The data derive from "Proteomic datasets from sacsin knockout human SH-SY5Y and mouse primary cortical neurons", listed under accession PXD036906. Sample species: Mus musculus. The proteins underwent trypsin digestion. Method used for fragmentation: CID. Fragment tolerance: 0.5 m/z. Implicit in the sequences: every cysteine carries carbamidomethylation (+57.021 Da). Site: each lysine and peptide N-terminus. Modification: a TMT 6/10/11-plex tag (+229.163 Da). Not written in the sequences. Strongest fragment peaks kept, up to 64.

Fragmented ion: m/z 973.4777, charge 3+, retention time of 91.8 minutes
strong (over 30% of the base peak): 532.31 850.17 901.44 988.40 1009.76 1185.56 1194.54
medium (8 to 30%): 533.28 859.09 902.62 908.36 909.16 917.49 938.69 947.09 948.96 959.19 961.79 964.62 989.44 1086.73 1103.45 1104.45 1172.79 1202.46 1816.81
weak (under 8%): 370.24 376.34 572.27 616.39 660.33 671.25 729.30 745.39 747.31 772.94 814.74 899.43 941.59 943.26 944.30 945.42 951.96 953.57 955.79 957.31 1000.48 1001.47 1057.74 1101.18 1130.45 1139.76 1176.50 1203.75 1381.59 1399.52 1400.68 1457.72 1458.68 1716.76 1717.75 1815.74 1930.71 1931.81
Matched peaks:
532.31: y4
533.28: y4 isotope
616.39: b4
660.33: y5
745.39: b5
747.31: y6
772.94: b14++
850.17: b16-H2O++
859.09: b16++
901.44: y8
902.62: y8 isotope
908.36: b17++ or y18-H2O++
917.49: b7 or y18++
988.40: y9 or b8
1000.48: b19-H2O++
1009.76: b19++
1086.73: b21++
1103.45: y10
1104.45: y10 isotope
1185.56: b23-H2O++ or y11-NH3
1194.54: b23++
1202.46: y11
1457.72: b13
1458.68: b13 isotope
1716.76: b16
1717.75: b16 isotope
Sequences that fit:
1) TVSVEGDAPGSDLSTAVDSPGSQPPYR [0.90]
PTMs: only the fixed ones
Precursor error: -1.1 ppm
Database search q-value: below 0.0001
Protein: IQ motif and Sec7 domain 2 (Iqsec2, A0A9L6KDT1)
Location: 297-323
Protein's organism: Mus musculus
Neutral mass: 2917.411 Da